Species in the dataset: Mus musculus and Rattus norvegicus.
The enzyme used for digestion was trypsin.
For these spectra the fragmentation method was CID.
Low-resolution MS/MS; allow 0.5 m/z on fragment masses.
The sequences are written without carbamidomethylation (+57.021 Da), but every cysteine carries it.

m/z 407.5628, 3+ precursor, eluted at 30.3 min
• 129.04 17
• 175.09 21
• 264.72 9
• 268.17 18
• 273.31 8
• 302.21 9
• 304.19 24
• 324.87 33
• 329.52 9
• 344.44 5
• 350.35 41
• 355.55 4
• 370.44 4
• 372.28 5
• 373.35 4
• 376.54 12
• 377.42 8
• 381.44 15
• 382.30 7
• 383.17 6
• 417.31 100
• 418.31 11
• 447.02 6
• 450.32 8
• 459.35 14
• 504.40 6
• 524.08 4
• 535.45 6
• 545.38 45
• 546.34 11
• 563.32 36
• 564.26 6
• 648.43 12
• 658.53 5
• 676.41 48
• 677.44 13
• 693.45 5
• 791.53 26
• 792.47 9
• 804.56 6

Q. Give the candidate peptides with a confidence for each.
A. GDRAYLKLER 0.99

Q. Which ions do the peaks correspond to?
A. [(175.09, "y1"), (304.19, "y2"), (417.31, "y3"), (545.38, "y4"), (658.53, "y5"), (447.02, "y7^2"), (350.35, "y8^3"), (563.32, "b5"), (676.41, "b6"), (459.35, "b8^2"), (524.08, "b9^2"), (450.32, "b8-H2O^2"), (372.28, "a4"), (273.31, "b5-H2O^2 or y4^2"), (418.31, "y3 M+1"), (546.34, "y4 M+1"), (564.26, "b5 M+1"), (677.44, "b6 M+1")]

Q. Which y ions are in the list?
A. y1, y2, y3, y4, y5, y7 and y8.

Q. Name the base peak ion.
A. Ion y3 is the peak at m/z 417.31: the last 3 residues (LER), charge 1+.

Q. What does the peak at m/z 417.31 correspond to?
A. Assignment for m/z 417.31: y3, i.e. the last 3 residues (LER), charge 1+.

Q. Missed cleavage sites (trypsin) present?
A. 2: after R3 and K7.